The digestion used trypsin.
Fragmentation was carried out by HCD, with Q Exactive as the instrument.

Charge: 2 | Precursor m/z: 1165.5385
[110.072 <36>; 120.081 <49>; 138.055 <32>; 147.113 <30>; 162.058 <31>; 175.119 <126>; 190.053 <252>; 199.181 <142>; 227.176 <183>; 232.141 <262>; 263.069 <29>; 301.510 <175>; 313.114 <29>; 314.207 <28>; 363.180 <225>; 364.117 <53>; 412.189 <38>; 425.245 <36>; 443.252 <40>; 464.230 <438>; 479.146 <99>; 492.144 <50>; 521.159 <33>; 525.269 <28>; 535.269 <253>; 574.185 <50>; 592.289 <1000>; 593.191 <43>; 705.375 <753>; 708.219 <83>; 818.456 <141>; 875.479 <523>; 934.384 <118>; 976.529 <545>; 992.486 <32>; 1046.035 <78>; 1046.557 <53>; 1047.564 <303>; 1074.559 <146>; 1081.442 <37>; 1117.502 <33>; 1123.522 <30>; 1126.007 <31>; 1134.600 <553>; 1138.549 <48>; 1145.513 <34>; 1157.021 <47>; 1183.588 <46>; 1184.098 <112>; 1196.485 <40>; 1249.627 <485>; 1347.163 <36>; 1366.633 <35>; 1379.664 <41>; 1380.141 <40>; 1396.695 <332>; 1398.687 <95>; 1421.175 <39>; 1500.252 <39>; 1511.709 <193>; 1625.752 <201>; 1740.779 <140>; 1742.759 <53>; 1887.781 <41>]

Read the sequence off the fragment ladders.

Precursor (2+) at m/z 1165.5385: neutral mass 2329.062 Da.

y series, C-terminal end first, starting from the mass of water plus a proton (19.018):
y1 175.119: +156.101 = R
y2 232.141: +57.022 = G
y3 363.180: +131.039 = M
y4 464.230: +101.050 = T
y5 535.269: +71.039 = A
y6 592.289: +57.020 = G
y7 705.375: +113.086 = L/I
y8 818.456: +113.081 = L/I
y9 875.479: +57.023 = G
y10 976.529: +101.050 = T
y11 1047.564: +71.035 = A
y12 1134.600: +87.036 = S
y13 1249.627: +115.027 = D
y14 1396.695: +147.068 = F
y15 1511.709: +115.014 = D
y16 1625.752: +114.043 = N
y17 1740.779: +115.027 = D
Delta mass, final y ion to intact peptide (MH+): 589.29 = a stretch of undetermined residues

Here is the b series, read from the N-terminus and starting from a proton (1.007):
b2 227.176: +226.169 = a gap consistent with L/I + L/I
b3 314.207: +87.031 = S
b4 443.252: +129.045 = E
b ion 934.384: +491.132 = a stretch of undetermined residues
b ion 1081.442: +147.058 = F
b ion 1196.485: +115.043 = D

Given the precursor mass, the b ion at 443.252 and the y ion at 1740.779 break bonds that are 147.05 apart: M(+15.99)

The steps fix [226.169]SEM[Oxidation]DNDFDSATGLLGATMGR, where a mass stands for residues that they leave open. Any L could be I.

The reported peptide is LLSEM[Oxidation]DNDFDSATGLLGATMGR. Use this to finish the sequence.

- LL: calculated 226.168, observed 226.169
The peptide's calculated mass is 2329.057 Da.

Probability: 99%
Identified fragments:
- F immonium, 120.08
- y1, 175.12
- a2, 199.18
- b2, 227.18
- y2, 232.14
- int(M[Oxidation]D), 263.07
- b3, 314.21
- y3, 363.18
- int(SEM[Oxidation]), 364.12
- b4-H2O, 425.25
- b4, 443.25
- y4, 464.23
- int(SEM[Oxidation]D), 479.15
- int(M[Oxidation]DND), 492.14
- y5, 535.27
- y6, 592.29
- y7, 705.38
- y8, 818.46
- y9, 875.48
- b8, 934.38
- y10, 976.53
- y11, 1047.56
- b9, 1081.44
- y12, 1134.60
- parent-NH3++, 1157.02
- b10, 1196.49
- y13, 1249.63
- y14-NH3, 1379.66
- y14, 1396.70
- y15, 1511.71
- y16, 1625.75
- y17, 1740.78